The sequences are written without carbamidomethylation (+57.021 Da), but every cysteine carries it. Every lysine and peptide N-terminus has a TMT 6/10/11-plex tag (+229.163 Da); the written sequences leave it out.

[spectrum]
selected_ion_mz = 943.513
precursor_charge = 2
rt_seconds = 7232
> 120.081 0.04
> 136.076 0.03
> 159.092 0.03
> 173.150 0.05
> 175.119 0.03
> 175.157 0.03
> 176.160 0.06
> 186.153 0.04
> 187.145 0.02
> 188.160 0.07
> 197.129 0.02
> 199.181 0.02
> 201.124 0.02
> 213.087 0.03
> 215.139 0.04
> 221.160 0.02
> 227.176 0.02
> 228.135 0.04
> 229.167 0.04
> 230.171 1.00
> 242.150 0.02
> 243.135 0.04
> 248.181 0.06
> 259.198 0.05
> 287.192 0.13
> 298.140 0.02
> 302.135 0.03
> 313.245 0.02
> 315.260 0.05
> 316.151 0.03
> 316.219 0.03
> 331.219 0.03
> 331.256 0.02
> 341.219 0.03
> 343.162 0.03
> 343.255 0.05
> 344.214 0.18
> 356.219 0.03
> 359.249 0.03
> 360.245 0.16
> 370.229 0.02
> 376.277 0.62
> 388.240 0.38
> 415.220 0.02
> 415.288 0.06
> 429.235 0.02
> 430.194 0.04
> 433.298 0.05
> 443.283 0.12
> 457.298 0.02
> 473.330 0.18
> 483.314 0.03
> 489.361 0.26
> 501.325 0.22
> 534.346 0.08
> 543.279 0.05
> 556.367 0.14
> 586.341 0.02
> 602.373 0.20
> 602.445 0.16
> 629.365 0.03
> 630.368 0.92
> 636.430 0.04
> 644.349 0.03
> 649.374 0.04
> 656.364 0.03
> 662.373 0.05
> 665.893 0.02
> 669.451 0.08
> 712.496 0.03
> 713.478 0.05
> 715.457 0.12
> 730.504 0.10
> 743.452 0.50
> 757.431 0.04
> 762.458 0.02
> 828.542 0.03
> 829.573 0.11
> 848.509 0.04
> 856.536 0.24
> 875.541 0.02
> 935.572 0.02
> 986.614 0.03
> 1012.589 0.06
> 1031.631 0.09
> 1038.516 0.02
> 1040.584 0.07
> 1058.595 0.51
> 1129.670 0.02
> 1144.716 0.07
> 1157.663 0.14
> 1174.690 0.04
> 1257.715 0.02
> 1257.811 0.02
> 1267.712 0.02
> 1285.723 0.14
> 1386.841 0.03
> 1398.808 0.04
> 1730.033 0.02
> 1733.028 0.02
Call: IFGDNFDPDFIK (confidence 0.90)
Intensity explained: 24%
Bond coverage: 6 of 11
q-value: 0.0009
Neutral mass: 1885.011 Da
Order not shown by the fragments: F2-D4, N5-D7, P8-D9
What each peak is: 230.171 cleaved tag, 376.277 y1, 489.361 y2, 662.373 b4, 343.255 b1, 315.260 a1, 848.509 y5, 120.081 immonium F, 636.430 y3, 359.249 y1-NH3, 1038.516 b7
Another precursor seems to contribute: GTIEILSDVQLIK, 2+, precursor 944.09. Ions: 388.240 b2, 501.325 b3, 602.445 y3, 630.368 b4, 730.504 y4, 743.452 b5, 829.573 y5, 856.536 b6, 1031.631 y7, 1058.595 b8, 1144.716 y8, 1157.663 b9, 1285.723 b10, 1386.841 y10, 1398.808 b11

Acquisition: The biological material was derived from Mus musculus. Recorded for this sample: material: spinal cord, Triton X-100 insoluble fraction; extract: 0.5% Triton X-100 insoluble fraction. Digestion was done with trypsin. The instrument was Orbitrap Fusion Lumos.